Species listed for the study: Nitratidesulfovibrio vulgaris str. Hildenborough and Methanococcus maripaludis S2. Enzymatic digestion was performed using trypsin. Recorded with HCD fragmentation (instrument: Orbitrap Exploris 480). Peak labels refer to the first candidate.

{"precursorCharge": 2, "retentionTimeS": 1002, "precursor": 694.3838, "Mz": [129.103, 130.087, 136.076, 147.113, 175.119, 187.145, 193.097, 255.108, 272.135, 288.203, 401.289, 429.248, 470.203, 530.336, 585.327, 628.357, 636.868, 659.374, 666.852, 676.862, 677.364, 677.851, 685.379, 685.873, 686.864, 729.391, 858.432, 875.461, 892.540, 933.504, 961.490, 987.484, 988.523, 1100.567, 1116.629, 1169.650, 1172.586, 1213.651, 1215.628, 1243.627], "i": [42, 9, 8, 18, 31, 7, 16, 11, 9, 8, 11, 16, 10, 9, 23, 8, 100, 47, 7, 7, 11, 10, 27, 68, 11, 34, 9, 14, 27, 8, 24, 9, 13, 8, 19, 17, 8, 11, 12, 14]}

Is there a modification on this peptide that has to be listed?
No modifications to list.

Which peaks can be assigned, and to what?
- y_10^2, 636.868
- prec-NH3^2, 685.873
- y_5, 659.374
- b_6, 729.391
- y_1, 175.119
- prec-H2O^2, 685.379
- y_9, 1116.629
- y_7, 875.461
- y_8, 988.523
- y_3, 401.289
- b_2-NH3, 255.108
- b_10, 1213.651
- b_8, 987.484
- y_4, 530.336
- b_2, 272.135
- b_7, 858.432
- y_2, 288.203
- b_9, 1100.567
- y_10-NH3^2, 628.357

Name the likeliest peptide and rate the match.
DRKLTDEELIR
Chance of being right: 99%